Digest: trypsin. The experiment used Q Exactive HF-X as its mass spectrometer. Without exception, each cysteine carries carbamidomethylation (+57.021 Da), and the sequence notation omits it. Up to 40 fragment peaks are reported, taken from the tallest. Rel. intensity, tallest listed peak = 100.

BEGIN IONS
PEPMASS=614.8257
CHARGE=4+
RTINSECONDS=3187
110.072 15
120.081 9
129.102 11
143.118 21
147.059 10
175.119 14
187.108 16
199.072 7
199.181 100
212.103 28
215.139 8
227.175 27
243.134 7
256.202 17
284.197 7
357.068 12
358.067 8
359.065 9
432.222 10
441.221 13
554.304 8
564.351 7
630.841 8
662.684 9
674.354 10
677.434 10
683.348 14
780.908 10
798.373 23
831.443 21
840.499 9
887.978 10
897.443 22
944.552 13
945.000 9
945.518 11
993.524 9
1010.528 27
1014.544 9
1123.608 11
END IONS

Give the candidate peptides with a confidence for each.
1. LIEDPNLTNVSHLLVDEIHER [99%]

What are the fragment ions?
110.072 → immonium H
175.119 → y1+
187.108 → int(VS)
199.181 → a2+
212.103 → int(PN)
215.139 → int(LT)
227.175 → b2+
243.134 → int(IE)
441.221 → y3+
554.304 → y4+
630.841 → y10++
662.684 → y17+++
674.354 → y11++
683.348 → y5+
780.908 → y13++
798.373 → y6+
831.443 → y14++
887.978 → y15++
897.443 → y7+
945.000 → y16++
993.524 → y17++
1123.608 → y9+

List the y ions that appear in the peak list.
y1, y3, y4, y5, y6, y7, y9, y10, y11, y13, y14, y15, y16 and y17.

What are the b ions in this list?
b2.

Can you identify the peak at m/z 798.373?
At m/z 798.373 the ion is y6+, which denotes the last 6 residues (DEIHER), charge 1+.

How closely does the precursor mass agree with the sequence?
Calculation gives m/z 614.8250, hence an error of +1.2 ppm.